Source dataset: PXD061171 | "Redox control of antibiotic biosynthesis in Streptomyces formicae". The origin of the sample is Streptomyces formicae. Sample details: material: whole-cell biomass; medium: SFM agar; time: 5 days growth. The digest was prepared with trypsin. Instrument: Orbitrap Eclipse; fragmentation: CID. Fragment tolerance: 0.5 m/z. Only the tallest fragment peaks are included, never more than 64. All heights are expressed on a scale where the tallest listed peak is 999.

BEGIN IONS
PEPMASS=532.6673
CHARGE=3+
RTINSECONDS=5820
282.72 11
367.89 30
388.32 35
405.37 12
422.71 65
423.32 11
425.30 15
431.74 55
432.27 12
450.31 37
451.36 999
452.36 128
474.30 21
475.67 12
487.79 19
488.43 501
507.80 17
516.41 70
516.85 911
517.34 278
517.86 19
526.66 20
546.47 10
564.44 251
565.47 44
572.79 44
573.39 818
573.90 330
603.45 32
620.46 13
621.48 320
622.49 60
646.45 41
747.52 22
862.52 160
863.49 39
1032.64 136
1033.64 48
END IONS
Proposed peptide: (+304.21)-DLLTDLGLK(+304.21) (confidence 99%)
Theoretical neutral mass: 1594.9791 Da
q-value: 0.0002
Source protein: Xylose isomerase-like TIM barrel domain-containing protein (KY5_6938, A0A291QKC0)
Taxon: Streptomyces formicae
Observed mass: 1594.980 Da
Residues the ladder does not order: D1-L3
Peak assignments: 367.89 [y4++] | 422.71 [b5-H2O++] | 431.74 [b5++] | 451.36 [y1+] | 452.36 [y1+ isotope] | 488.43 [b6++] | 516.85 [b7++] | 564.44 [y2+] | 565.47 [y2+ isotope] | 573.39 [b8++] | 603.45 [y3-H2O+] | 621.48 [y3+] | 622.49 [y3+ isotope] | 646.45 [b3+] | 747.52 [b4+] | 862.52 [b5+] | 863.49 [b5+ isotope] | 1032.64 [b7+] | 1033.64 [b7+ isotope]